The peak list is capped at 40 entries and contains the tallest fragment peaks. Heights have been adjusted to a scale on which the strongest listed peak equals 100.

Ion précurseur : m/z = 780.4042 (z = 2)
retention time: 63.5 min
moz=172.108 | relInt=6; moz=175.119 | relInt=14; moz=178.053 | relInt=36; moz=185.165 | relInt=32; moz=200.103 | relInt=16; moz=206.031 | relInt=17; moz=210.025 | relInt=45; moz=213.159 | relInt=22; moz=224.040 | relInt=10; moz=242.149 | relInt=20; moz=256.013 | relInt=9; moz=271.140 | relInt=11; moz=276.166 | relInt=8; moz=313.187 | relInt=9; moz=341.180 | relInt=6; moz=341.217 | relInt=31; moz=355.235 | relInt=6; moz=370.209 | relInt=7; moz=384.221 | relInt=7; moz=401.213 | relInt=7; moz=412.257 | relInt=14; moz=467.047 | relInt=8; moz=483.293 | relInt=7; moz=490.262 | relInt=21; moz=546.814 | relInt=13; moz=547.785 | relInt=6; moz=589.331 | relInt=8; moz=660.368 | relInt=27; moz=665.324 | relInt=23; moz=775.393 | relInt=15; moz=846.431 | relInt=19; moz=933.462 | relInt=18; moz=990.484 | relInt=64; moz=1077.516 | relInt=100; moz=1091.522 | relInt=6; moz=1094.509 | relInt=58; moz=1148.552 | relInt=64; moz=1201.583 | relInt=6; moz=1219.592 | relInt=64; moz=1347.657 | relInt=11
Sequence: VLQAASGSADAVSVER - 99%
Mods: none; Molecular formula: C64H110N20O25; Theoretical neutral mass: 1558.7951 Da; Mass error: -0.8 ppm; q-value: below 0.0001; Protein: Pyochelin synthetase PchF (pchF, Q9HWG4); Measured neutral mass: 1558.794 Da; Order not shown by the fragments: V1-L2, S13-E15
Peak identities:
- int(QA-CO), 172.11
- y1, 175.12
- a2, 185.17
- int(QA), 200.10
- b2, 213.16
- int(LQ), 242.15
- int(QAA), 271.14
- int(LQA), 313.19
- b3, 341.22
- int(LQAA), 384.22
- b4, 412.26
- b5, 483.29
- y4, 490.26
- y5, 589.33
- y6, 660.37
- y14-H2O 2+, 665.32
- y7, 775.39
- y8, 846.43
- y9, 933.46
- y10, 990.48
- y11, 1077.52
- y12, 1148.55
- y13-H2O, 1201.58
- y13, 1219.59
- y14, 1347.66

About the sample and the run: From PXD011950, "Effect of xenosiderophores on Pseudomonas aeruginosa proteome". Organism(s): Pseudomonas aeruginosa PAO1. The proteins underwent trypsin digestion. Run on Q Exactive.